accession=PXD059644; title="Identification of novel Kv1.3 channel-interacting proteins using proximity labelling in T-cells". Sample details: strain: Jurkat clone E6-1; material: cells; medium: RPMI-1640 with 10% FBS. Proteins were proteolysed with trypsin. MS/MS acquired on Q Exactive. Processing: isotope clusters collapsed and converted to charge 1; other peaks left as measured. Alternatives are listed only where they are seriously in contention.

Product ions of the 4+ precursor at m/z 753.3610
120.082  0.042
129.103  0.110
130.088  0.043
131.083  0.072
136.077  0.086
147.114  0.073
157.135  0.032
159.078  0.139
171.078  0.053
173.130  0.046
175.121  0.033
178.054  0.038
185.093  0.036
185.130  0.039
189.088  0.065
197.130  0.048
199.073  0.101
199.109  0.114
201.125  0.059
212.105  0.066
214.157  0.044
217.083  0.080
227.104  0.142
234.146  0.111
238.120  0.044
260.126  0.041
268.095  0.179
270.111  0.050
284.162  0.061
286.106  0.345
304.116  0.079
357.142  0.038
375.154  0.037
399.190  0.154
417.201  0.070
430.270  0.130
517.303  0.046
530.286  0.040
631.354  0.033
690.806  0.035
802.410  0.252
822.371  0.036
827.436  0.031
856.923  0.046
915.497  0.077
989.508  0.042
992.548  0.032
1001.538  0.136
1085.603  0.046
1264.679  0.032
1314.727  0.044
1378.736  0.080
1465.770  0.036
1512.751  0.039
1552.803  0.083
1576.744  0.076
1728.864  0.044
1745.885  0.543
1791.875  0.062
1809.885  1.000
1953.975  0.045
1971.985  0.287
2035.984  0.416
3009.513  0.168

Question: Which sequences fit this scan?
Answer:
1) DTSLLASATDPEPC[Carbamidomethyl]SSPHRPQM[Oxidation]VSPVSK - confident

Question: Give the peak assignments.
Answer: y1-H2O = 129.103, y1-NH3 = 130.088, internal-AS-CO = 131.083, y1 = 147.114, internal-LA-CO = 157.135, internal-AS = 159.078, internal-SL-CO = 173.130, internal-SP = 185.093, internal-LA = 185.130, a2 = 189.088, internal-PV = 197.130, b2-H2O = 199.073, internal-PE-CO = 199.109, internal-SL = 201.125, b2 = 217.083, internal-PE = 227.104, y2 = 234.146, internal-SAT = 260.126, internal-VSP = 284.162, b3-H2O = 286.106, b3 = 304.116, internal-SATD = 375.154, b4-H2O = 399.190, b4 = 417.201, y4 = 430.270, y5 = 517.303, b5 = 530.286, y15^2 = 856.923, y12 = 1378.736, y13 = 1465.770, y14 = 1552.803, y16-CH4SO = 1745.885, y16-H2O = 1791.875, y16 = 1809.885, y18-CH4SO = 1971.985, y18 = 2035.984

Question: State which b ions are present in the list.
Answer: b2, b3, b4 and b5.

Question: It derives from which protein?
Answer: Protein TMED8 (TMED8, Q6PL24), residues 48 to 75.

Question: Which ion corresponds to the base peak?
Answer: The m/z 1809.885 peak is y16, meaning the last 16 residues (PCSSPHRPQMVSPVSK), charge 1+.